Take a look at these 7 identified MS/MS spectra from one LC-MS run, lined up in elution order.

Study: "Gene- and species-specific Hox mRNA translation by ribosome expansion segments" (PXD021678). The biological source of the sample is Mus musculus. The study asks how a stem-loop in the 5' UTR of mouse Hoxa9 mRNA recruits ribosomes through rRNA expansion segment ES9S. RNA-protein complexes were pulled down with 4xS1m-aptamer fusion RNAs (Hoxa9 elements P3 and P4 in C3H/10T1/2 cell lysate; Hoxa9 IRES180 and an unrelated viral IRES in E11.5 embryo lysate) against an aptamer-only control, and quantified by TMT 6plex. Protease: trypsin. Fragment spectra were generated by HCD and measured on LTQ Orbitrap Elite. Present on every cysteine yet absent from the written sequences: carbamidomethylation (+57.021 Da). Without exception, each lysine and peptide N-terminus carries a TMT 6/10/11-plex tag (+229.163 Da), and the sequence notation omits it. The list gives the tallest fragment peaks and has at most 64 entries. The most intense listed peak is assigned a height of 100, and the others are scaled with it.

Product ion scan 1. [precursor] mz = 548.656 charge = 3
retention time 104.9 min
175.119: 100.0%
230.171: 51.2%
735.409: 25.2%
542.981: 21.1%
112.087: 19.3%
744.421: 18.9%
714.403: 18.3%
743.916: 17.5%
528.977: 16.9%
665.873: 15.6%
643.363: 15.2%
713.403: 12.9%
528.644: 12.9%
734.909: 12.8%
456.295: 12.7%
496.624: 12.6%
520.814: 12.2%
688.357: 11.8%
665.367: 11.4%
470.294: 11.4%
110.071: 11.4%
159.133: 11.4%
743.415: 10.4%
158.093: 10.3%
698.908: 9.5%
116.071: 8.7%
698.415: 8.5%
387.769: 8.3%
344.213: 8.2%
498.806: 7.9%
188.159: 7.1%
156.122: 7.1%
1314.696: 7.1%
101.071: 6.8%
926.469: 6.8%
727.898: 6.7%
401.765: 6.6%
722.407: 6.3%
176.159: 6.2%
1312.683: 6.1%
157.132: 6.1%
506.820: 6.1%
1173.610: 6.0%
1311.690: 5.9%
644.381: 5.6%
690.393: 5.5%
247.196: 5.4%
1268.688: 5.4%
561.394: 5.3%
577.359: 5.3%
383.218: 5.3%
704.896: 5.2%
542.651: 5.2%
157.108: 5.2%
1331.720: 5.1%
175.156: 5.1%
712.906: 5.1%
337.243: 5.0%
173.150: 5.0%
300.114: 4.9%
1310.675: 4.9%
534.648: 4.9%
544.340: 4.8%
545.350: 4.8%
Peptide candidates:
- NKTHTLCRR | confident
Ions assigned:
175.119: 100.0% y1
230.171: 51.2% tag ion
735.409: 25.2% n/a
542.981: 21.1% precursor-NH3³⁺
112.087: 19.3% imm(R-NH3)
744.421: 18.9% n/a
714.403: 18.3% n/a
743.916: 17.5% n/a
528.977: 16.9% n/a
665.873: 15.6% n/a
643.363: 15.2% n/a
713.403: 12.9% n/a
528.644: 12.9% n/a
734.909: 12.8% n/a
456.295: 12.7% n/a
496.624: 12.6% n/a
520.814: 12.2% b5²⁺
688.357: 11.8% y5-NH3
665.367: 11.4% n/a
470.294: 11.4% b4²⁺
110.071: 11.4% imm(H)
159.133: 11.4% n/a
743.415: 10.4% n/a
158.093: 10.3% y1-NH3
698.908: 9.5% n/a
116.071: 8.7% n/a
698.415: 8.5% n/a
387.769: 8.3% n/a
344.213: 8.2% b1
498.806: 7.9% n/a
188.159: 7.1% n/a
156.122: 7.1% n/a
1314.696: 7.1% n/a
101.071: 6.8% n/a
926.469: 6.8% y7-NH3
727.898: 6.7% n/a
401.765: 6.6% b3²⁺
722.407: 6.3% n/a
176.159: 6.2% n/a
1312.683: 6.1% n/a
157.132: 6.1% n/a
506.820: 6.1% n/a
1173.610: 6.0% n/a
1311.690: 5.9% n/a
644.381: 5.6% n/a
690.393: 5.5% n/a
247.196: 5.4% n/a
1268.688: 5.4% n/a
561.394: 5.3% n/a
577.359: 5.3% b6²⁺
383.218: 5.3% n/a
704.896: 5.2% n/a
542.651: 5.2% precursor-H2O³⁺
157.108: 5.2% y1-H2O
1331.720: 5.1% n/a
175.156: 5.1% n/a
712.906: 5.1% n/a
337.243: 5.0% n/a
173.150: 5.0% n/a
300.114: 4.9% n/a
1310.675: 4.9% n/a
534.648: 4.9% n/a
544.340: 4.8% n/a
545.350: 4.8% n/a

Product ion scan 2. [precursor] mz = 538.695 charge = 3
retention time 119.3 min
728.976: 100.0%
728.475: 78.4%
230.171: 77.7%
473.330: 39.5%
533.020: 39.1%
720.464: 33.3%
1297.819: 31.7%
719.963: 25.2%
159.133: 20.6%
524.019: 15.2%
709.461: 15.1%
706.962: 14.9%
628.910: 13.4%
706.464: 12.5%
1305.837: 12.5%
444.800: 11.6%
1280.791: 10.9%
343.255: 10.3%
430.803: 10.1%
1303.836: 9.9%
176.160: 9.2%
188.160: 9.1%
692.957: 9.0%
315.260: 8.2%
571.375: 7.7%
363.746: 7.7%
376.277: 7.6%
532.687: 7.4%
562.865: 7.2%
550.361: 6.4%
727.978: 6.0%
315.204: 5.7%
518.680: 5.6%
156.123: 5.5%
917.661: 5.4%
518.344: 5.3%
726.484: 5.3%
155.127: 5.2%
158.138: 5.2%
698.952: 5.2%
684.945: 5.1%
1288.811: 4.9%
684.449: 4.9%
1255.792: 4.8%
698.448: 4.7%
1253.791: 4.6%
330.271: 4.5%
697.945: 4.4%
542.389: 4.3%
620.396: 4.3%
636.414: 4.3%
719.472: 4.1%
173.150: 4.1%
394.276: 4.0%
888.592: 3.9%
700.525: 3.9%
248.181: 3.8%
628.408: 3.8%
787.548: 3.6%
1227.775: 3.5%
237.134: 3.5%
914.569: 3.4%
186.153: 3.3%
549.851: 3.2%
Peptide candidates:
- LKSTPRPK | confident
Ions assigned:
728.976: 100.0% n/a
728.475: 78.4% n/a
230.171: 77.7% tag ion
473.330: 39.5% y2
533.020: 39.1% precursor-NH3³⁺
720.464: 33.3% n/a
1297.819: 31.7% n/a
719.963: 25.2% n/a
159.133: 20.6% n/a
524.019: 15.2% n/a
709.461: 15.1% y4-NH3
706.962: 14.9% n/a
628.910: 13.4% n/a
706.464: 12.5% n/a
1305.837: 12.5% n/a
444.800: 11.6% b4²⁺
1280.791: 10.9% n/a
343.255: 10.3% b1
430.803: 10.1% n/a
1303.836: 9.9% n/a
176.160: 9.2% n/a
188.160: 9.1% n/a
692.957: 9.0% n/a
315.260: 8.2% a1
571.375: 7.7% b6²⁺
363.746: 7.7% y4²⁺
376.277: 7.6% y1
532.687: 7.4% precursor-H2O³⁺
562.865: 7.2% b6-NH3²⁺
550.361: 6.4% n/a
727.978: 6.0% n/a
315.204: 5.7% n/a
518.680: 5.6% n/a
156.123: 5.5% n/a
917.661: 5.4% n/a
518.344: 5.3% n/a
726.484: 5.3% y4
155.127: 5.2% n/a
158.138: 5.2% n/a
698.952: 5.2% n/a
684.945: 5.1% n/a
1288.811: 4.9% n/a
684.449: 4.9% n/a
1255.792: 4.8% n/a
698.448: 4.7% n/a
1253.791: 4.6% n/a
330.271: 4.5% n/a
697.945: 4.4% n/a
542.389: 4.3% n/a
620.396: 4.3% n/a
636.414: 4.3% y7²⁺
719.472: 4.1% n/a
173.150: 4.1% n/a
394.276: 4.0% b3²⁺
888.592: 3.9% b4
700.525: 3.9% n/a
248.181: 3.8% n/a
628.408: 3.8% n/a
787.548: 3.6% b3
1227.775: 3.5% n/a
237.134: 3.5% n/a
914.569: 3.4% y6
186.153: 3.3% n/a
549.851: 3.2% n/a

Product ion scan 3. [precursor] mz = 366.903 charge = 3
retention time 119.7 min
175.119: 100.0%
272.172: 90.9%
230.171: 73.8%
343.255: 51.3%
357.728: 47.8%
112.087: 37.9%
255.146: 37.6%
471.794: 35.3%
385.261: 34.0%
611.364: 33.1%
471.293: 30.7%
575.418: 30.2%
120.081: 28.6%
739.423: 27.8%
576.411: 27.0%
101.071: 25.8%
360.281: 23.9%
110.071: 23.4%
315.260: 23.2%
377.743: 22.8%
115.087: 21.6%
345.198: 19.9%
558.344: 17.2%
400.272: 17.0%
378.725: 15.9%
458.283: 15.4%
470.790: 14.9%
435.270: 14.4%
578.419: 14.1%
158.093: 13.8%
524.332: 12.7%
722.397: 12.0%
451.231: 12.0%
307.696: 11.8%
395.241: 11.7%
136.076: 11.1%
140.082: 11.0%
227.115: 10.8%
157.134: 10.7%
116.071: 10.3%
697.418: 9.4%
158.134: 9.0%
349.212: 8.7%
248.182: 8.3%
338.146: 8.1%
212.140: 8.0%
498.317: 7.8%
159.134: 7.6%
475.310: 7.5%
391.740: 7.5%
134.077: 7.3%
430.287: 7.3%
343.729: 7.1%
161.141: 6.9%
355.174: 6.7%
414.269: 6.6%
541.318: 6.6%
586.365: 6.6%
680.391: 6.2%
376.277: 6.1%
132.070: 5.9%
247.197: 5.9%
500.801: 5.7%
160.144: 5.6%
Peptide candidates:
- LQSRLPR | probable
Ions assigned:
175.119: 100.0% y1
272.172: 90.9% y2
230.171: 73.8% tag ion
343.255: 51.3% b1
357.728: 47.8% b4²⁺
112.087: 37.9% imm(R-NH3)
255.146: 37.6% y2-NH3
471.794: 35.3% n/a
385.261: 34.0% y3
611.364: 33.1% y5-NH3
471.293: 30.7% n/a
575.418: 30.2% n/a
120.081: 28.6% n/a
739.423: 27.8% y6-NH3
576.411: 27.0% n/a
101.071: 25.8% imm(Q)
360.281: 23.9% n/a
110.071: 23.4% n/a
315.260: 23.2% a1
377.743: 22.8% n/a
115.087: 21.6% n/a
345.198: 19.9% n/a
558.344: 17.2% b3
400.272: 17.0% n/a
378.725: 15.9% y6²⁺
458.283: 15.4% n/a
470.790: 14.9% n/a
435.270: 14.4% n/a
578.419: 14.1% n/a
158.093: 13.8% y1-NH3
524.332: 12.7% y4-NH3
722.397: 12.0% n/a
451.231: 12.0% n/a
307.696: 11.8% n/a
395.241: 11.7% n/a
136.076: 11.1% n/a
140.082: 11.0% n/a
227.115: 10.8% n/a
157.134: 10.7% n/a
116.071: 10.3% n/a
697.418: 9.4% b4-NH3
158.134: 9.0% n/a
349.212: 8.7% b4-NH3²⁺
248.182: 8.3% n/a
338.146: 8.1% n/a
212.140: 8.0% n/a
498.317: 7.8% n/a
159.134: 7.6% n/a
475.310: 7.5% n/a
391.740: 7.5% n/a
134.077: 7.3% n/a
430.287: 7.3% n/a
343.729: 7.1% n/a
161.141: 6.9% n/a
355.174: 6.7% n/a
414.269: 6.6% b5²⁺
541.318: 6.6% b3-NH3
586.365: 6.6% n/a
680.391: 6.2% n/a
376.277: 6.1% n/a
132.070: 5.9% n/a
247.197: 5.9% n/a
500.801: 5.7% n/a
160.144: 5.6% n/a

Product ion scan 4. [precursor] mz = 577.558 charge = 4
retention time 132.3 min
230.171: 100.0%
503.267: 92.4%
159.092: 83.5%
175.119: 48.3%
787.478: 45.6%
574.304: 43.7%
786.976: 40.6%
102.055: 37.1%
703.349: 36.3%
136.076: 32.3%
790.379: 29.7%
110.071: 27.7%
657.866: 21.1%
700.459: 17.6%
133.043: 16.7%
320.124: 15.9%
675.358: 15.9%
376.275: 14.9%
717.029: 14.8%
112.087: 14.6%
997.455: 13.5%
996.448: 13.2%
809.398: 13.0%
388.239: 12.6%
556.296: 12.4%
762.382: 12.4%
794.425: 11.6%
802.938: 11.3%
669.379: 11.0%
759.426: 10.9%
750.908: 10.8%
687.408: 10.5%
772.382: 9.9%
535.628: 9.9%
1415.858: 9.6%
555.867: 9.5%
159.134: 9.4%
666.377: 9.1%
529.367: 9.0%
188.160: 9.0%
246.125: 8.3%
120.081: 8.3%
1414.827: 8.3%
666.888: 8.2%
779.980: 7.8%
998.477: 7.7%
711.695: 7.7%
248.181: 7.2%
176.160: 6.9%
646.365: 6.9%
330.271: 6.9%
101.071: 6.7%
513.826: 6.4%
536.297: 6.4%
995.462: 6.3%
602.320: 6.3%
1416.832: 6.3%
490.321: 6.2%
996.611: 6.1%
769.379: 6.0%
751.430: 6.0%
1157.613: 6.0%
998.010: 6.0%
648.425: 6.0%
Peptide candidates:
- GTDAESWCQKLNQRR | confident
Ions assigned:
230.171: 100.0% tag ion
503.267: 92.4% b3
159.092: 83.5% imm(W)
175.119: 48.3% y1
787.478: 45.6% n/a
574.304: 43.7% b4
786.976: 40.6% n/a
102.055: 37.1% imm(E)
703.349: 36.3% b5
136.076: 32.3% n/a
790.379: 29.7% b6
110.071: 27.7% n/a
657.866: 21.1% y8-NH3²⁺
700.459: 17.6% n/a
133.043: 16.7% imm(C(cam))
320.124: 15.9% n/a
675.358: 15.9% n/a
376.275: 14.9% n/a
717.029: 14.8% n/a
112.087: 14.6% imm(R-NH3)
997.455: 13.5% n/a
996.448: 13.2% n/a
809.398: 13.0% n/a
388.239: 12.6% b2
556.296: 12.4% b4-H2O
762.382: 12.4% a6
794.425: 11.6% y10-NH3²⁺
802.938: 11.3% y10²⁺
669.379: 11.0% y5-NH3
759.426: 10.9% y9²⁺
750.908: 10.8% y9-NH3²⁺
687.408: 10.5% n/a
772.382: 9.9% n/a
535.628: 9.9% y10³⁺
1415.858: 9.6% n/a
555.867: 9.5% n/a
159.134: 9.4% n/a
666.377: 9.1% y8²⁺
529.367: 9.0% n/a
188.160: 9.0% n/a
246.125: 8.3% n/a
120.081: 8.3% n/a
1414.827: 8.3% n/a
666.888: 8.2% n/a
779.980: 7.8% n/a
998.477: 7.7% n/a
711.695: 7.7% n/a
248.181: 7.2% n/a
176.160: 6.9% n/a
646.365: 6.9% n/a
330.271: 6.9% n/a
101.071: 6.7% imm(Q)
513.826: 6.4% y6-NH3²⁺
536.297: 6.4% n/a
995.462: 6.3% n/a
602.320: 6.3% y12³⁺
1416.832: 6.3% n/a
490.321: 6.2% n/a
996.611: 6.1% n/a
769.379: 6.0% n/a
751.430: 6.0% n/a
1157.613: 6.0% n/a
998.010: 6.0% n/a
648.425: 6.0% n/a

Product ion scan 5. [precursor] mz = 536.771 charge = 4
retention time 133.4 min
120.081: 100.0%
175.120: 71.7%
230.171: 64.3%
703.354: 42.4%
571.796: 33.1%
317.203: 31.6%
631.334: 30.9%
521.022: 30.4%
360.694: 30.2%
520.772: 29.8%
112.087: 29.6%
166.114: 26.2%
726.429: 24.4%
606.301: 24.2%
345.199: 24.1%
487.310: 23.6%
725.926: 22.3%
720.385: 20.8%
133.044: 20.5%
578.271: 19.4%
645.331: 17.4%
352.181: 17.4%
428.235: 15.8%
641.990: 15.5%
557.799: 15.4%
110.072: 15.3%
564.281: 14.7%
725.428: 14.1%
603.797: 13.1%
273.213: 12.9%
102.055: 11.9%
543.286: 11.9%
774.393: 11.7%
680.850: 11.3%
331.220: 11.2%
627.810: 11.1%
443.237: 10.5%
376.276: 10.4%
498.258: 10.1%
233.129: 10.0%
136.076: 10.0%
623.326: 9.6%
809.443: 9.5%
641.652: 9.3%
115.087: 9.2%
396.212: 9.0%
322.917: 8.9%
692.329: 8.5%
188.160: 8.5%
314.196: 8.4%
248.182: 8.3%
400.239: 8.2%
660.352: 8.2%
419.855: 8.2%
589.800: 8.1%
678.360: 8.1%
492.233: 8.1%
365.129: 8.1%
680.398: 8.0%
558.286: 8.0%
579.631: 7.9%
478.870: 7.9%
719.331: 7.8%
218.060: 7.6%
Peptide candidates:
- DM[+15.9949]IREVCGFAPYERR | confident
Ions assigned:
120.081: 100.0% imm(F)
175.120: 71.7% y1
230.171: 64.3% tag ion
703.354: 42.4% y5-NH3
571.796: 33.1% n/a
317.203: 31.6% a1
631.334: 30.9% n/a
521.022: 30.4% precursor-CH4SO⁴⁺ isotope
360.694: 30.2% y5²⁺
520.772: 29.8% precursor-CH4SO⁴⁺
112.087: 29.6% imm(R-NH3)
166.114: 26.2% y2²⁺
726.429: 24.4% n/a
606.301: 24.2% y4-NH3
345.199: 24.1% b1
487.310: 23.6% n/a
725.926: 22.3% n/a
720.385: 20.8% y5
133.044: 20.5% imm(C(cam))
578.271: 19.4% y9²⁺
645.331: 17.4% n/a
352.181: 17.4% y5-NH3²⁺
428.235: 15.8% b2-CH4SO
641.990: 15.5% n/a
557.799: 15.4% n/a
110.072: 15.3% n/a
564.281: 14.7% n/a
725.428: 14.1% n/a
603.797: 13.1% b8²⁺
273.213: 12.9% n/a
102.055: 11.9% imm(E)
543.286: 11.9% n/a
774.393: 11.7% y6-NH3
680.850: 11.3% n/a
331.220: 11.2% y2
627.810: 11.1% y10²⁺
443.237: 10.5% y3-NH3
376.276: 10.4% n/a
498.258: 10.1% y8²⁺
233.129: 10.0% n/a
136.076: 10.0% imm(Y)
623.326: 9.6% y4
809.443: 9.5% n/a
641.652: 9.3% n/a
115.087: 9.2% n/a
396.212: 9.0% y6²⁺
322.917: 8.9% n/a
692.329: 8.5% y11²⁺
188.160: 8.5% n/a
314.196: 8.4% y2-NH3
248.182: 8.3% n/a
400.239: 8.2% n/a
660.352: 8.2% n/a
419.855: 8.2% n/a
589.800: 8.1% n/a
678.360: 8.1% n/a
492.233: 8.1% b2
365.129: 8.1% int. CGF
680.398: 8.0% n/a
558.286: 8.0% n/a
579.631: 7.9% n/a
478.870: 7.9% n/a
719.331: 7.8% n/a
218.060: 7.6% int. CG

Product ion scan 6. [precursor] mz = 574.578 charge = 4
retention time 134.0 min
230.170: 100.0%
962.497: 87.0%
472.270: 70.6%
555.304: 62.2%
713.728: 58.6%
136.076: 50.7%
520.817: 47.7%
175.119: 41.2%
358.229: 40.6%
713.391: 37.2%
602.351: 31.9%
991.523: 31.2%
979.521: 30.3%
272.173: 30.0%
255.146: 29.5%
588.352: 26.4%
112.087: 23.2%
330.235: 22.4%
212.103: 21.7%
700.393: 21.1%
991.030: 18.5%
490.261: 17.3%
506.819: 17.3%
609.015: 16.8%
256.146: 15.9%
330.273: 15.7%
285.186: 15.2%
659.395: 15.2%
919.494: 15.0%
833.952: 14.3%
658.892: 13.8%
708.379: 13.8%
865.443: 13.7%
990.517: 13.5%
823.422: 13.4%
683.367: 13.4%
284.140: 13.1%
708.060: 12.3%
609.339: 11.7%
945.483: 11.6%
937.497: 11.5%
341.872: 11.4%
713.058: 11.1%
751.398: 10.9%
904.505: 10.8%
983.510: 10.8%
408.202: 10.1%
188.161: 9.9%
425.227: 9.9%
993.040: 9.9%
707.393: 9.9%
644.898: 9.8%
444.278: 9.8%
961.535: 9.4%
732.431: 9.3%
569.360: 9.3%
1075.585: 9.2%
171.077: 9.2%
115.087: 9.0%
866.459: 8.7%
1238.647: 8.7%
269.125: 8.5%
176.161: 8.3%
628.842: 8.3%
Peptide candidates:
- QNPNKYIPNGRPWPR | confident
Ions assigned:
230.170: 100.0% tag ion
962.497: 87.0% y8-NH3
472.270: 70.6% b2
555.304: 62.2% y4
713.728: 58.6% n/a
136.076: 50.7% imm(Y)
520.817: 47.7% b5²⁺
175.119: 41.2% y1
358.229: 40.6% b1
713.391: 37.2% n/a
602.351: 31.9% b6²⁺
991.523: 31.2% n/a
979.521: 30.3% y8
272.173: 30.0% y2
255.146: 29.5% y2-NH3
588.352: 26.4% n/a
112.087: 23.2% imm(R-NH3)
330.235: 22.4% a1
212.103: 21.7% int. NP
700.393: 21.1% n/a
991.030: 18.5% n/a
490.261: 17.3% y8²⁺
506.819: 17.3% n/a
609.015: 16.8% n/a
256.146: 15.9% int. PW-CO
330.273: 15.7% n/a
285.186: 15.2% n/a
659.395: 15.2% b7²⁺ isotope
919.494: 15.0% n/a
833.952: 14.3% n/a
658.892: 13.8% b7²⁺
708.379: 13.8% n/a
865.443: 13.7% y7-NH3
990.517: 13.5% n/a
823.422: 13.4% n/a
683.367: 13.4% b4
284.140: 13.1% int. PW
708.060: 12.3% n/a
609.339: 11.7% n/a
945.483: 11.6% n/a
937.497: 11.5% n/a
341.872: 11.4% n/a
713.058: 11.1% n/a
751.398: 10.9% y6-NH3
904.505: 10.8% n/a
983.510: 10.8% n/a
408.202: 10.1% n/a
188.161: 9.9% n/a
425.227: 9.9% int. PNGR
993.040: 9.9% n/a
707.393: 9.9% n/a
644.898: 9.8% n/a
444.278: 9.8% a2
961.535: 9.4% n/a
732.431: 9.3% n/a
569.360: 9.3% int. PNK
1075.585: 9.2% y9-NH3
171.077: 9.2% n/a
115.087: 9.0% n/a
866.459: 8.7% n/a
1238.647: 8.7% y10-NH3
269.125: 8.5% int. PNG
176.161: 8.3% n/a
628.842: 8.3% n/a

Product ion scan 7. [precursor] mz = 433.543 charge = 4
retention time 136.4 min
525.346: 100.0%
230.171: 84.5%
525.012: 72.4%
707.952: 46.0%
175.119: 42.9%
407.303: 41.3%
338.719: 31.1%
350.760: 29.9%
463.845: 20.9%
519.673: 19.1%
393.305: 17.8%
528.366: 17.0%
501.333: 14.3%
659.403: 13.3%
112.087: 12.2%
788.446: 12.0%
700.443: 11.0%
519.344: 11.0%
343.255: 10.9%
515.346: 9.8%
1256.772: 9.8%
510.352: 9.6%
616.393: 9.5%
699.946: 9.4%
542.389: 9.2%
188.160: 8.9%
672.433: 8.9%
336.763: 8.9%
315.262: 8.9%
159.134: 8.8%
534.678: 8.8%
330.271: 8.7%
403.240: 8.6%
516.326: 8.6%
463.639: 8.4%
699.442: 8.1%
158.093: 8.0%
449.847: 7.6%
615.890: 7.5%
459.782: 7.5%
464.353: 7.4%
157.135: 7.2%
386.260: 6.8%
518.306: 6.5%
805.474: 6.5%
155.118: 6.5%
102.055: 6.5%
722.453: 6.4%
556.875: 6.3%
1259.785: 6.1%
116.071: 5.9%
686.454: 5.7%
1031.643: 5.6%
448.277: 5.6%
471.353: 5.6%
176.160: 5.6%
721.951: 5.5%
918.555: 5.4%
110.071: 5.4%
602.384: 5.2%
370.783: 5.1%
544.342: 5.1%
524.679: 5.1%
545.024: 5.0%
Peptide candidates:
- IKLIEGSKR | confident
Ions assigned:
525.346: 100.0% n/a
230.171: 84.5% tag ion
525.012: 72.4% n/a
707.952: 46.0% n/a
175.119: 42.9% y1
407.303: 41.3% b3²⁺
338.719: 31.1% y4²⁺
350.760: 29.9% b2²⁺
463.845: 20.9% b4²⁺
519.673: 19.1% n/a
393.305: 17.8% n/a
528.366: 17.0% b5²⁺
501.333: 14.3% n/a
659.403: 13.3% y4-NH3
112.087: 12.2% imm(R-NH3)
788.446: 12.0% y5-NH3
700.443: 11.0% n/a
519.344: 11.0% n/a
343.255: 10.9% b1
515.346: 9.8% y2-NH3
1256.772: 9.8% n/a
510.352: 9.6% n/a
616.393: 9.5% n/a
699.946: 9.4% n/a
542.389: 9.2% n/a
188.160: 8.9% n/a
672.433: 8.9% n/a
336.763: 8.9% n/a
315.262: 8.9% a1
159.134: 8.8% n/a
534.678: 8.8% n/a
330.271: 8.7% n/a
403.240: 8.6% y5²⁺
516.326: 8.6% y7²⁺
463.639: 8.4% y8³⁺
699.442: 8.1% n/a
158.093: 8.0% y1-NH3
449.847: 7.6% n/a
615.890: 7.5% n/a
459.782: 7.5% y6²⁺
464.353: 7.4% n/a
157.135: 7.2% n/a
386.260: 6.8% n/a
518.306: 6.5% n/a
805.474: 6.5% y5
155.118: 6.5% n/a
102.055: 6.5% imm(E)
722.453: 6.4% n/a
556.875: 6.3% b6²⁺
1259.785: 6.1% n/a
116.071: 5.9% n/a
686.454: 5.7% n/a
1031.643: 5.6% y7
448.277: 5.6% n/a
471.353: 5.6% n/a
176.160: 5.6% n/a
721.951: 5.5% n/a
918.555: 5.4% y6
110.071: 5.4% n/a
602.384: 5.2% y3-NH3
370.783: 5.1% n/a
544.342: 5.1% n/a
524.679: 5.1% n/a
545.024: 5.0% n/a